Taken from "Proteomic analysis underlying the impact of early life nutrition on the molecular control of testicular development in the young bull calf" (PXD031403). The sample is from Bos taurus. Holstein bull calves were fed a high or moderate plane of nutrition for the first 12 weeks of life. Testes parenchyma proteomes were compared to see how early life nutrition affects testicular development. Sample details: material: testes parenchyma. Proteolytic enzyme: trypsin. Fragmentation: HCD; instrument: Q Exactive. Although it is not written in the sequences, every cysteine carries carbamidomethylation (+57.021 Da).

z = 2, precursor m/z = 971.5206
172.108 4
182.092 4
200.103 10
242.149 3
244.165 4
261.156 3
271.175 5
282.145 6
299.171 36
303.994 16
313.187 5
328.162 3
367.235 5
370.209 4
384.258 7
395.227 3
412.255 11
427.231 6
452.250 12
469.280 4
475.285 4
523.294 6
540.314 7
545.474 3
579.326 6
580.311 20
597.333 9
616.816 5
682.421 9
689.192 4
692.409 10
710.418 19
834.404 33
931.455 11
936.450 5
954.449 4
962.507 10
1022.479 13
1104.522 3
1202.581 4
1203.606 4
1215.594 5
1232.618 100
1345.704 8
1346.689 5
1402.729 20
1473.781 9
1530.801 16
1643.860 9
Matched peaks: none
Candidate sequences: unidentified
Neutral mass: 1941.027 Da